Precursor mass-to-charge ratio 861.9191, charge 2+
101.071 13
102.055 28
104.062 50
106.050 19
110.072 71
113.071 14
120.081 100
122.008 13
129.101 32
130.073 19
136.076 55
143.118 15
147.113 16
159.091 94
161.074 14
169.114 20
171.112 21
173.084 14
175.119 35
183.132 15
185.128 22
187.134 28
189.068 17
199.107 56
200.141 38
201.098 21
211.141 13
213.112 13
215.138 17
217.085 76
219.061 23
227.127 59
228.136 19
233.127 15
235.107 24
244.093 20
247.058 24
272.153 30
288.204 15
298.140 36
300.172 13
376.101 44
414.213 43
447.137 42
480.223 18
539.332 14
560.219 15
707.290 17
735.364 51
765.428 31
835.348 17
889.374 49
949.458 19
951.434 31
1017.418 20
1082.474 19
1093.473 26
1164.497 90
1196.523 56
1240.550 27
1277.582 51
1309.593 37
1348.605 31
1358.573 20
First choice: NLWLNMTDGAILC(mmts)GR
Posterior probability: 0.90
PTMs: methylthio (MMTS) blocking on C13 | Mass error: +10.7 ppm | Intensity explained: 22% | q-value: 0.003 | Organism: Gallus gallus | Measured neutral mass: 1721.824 Da | Specificity: one end was not made by the enzyme
Peaks accounted for: 175.119 is y1+, 735.364 is y7+, 951.434 is y9+, 1082.474 is y10+, 1196.523 is y11+, 1309.593 is y12+, 228.136 is b2+, 414.213 is b3+, 200.141 is a2+, 244.093 is int DGA, 159.091 is Imm-W

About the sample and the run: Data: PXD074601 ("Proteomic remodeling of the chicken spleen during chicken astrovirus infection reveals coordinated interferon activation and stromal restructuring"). The biological source of the sample is Gallus gallus. The study asks how chicken astrovirus infection, linked to white chick syndrome, changes the spleen proteome. Twenty-one-day-old specific-pathogen-free White Leghorn chickens were orally infected with the virus or given PBS, and spleens taken 4 days later were compared by label-free quantitative proteomics and integrated with earlier RNA-seq data. The sample: strain: specific-pathogen-free White Leghorn; material: spleen; time: 4 days post-infection. Enzymatic digestion was performed using trypsin. The instrument in this experiment was Q Exactive.